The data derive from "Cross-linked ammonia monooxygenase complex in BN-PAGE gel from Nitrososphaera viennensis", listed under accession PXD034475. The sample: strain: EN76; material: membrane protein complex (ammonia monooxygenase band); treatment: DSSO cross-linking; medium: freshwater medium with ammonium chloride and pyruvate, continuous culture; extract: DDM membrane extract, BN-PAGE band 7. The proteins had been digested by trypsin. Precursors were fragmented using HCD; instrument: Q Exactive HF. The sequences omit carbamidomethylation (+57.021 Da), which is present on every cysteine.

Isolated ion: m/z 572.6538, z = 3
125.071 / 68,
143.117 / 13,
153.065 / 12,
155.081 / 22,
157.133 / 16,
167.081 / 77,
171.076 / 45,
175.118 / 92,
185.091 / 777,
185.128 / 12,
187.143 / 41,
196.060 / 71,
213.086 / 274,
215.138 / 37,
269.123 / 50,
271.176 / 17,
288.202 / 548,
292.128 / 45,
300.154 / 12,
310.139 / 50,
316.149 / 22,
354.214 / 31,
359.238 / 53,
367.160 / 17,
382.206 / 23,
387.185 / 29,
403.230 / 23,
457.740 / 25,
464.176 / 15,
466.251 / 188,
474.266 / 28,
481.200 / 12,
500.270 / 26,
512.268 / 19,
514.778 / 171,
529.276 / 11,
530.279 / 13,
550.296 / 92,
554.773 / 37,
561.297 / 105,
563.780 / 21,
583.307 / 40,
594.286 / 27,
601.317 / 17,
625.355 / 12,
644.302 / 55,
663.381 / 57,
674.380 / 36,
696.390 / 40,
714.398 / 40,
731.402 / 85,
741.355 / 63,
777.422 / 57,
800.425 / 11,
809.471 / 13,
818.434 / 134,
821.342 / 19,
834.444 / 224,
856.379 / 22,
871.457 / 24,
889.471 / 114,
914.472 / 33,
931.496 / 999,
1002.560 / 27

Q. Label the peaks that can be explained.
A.
* 175.118 = y1 +R
* 288.202 = y2 +L
* 359.238 = y3 +A
* 474.266 = y4 +D
* 561.297 = y5 +S
* 674.380 = y6 +L
* 731.402 = y7 +G
* 818.434 = y8 +S
* 889.471 = y9 +A
* 1002.560 = y10 +I
* 215.138 = b2 +LT
* 530.279 = b5 +ISD
* 714.398 = b7 +LA
* 271.176 = y2-17
* 800.425 = y8-18
* 871.457 = y9-18
* 512.268 = b5-18
* 625.355 = b6-18
* 696.390 = b7-18
* 809.471 = b8-18
* 187.143 = a2
* 300.154 = int DLA
* 316.149 = int ISD
* 387.185 = int SDLA

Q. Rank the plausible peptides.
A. LTISDLAIASGLSDALR
Posterior probability: 99%

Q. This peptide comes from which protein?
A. Uncharacterized protein (NVIE_002990, A0A060HFY2), residues 31 to 47.

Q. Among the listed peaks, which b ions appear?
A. b2, b5 and b7.

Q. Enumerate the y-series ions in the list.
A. y1, y2, y3, y4, y5, y6, y7, y8, y9 and y10.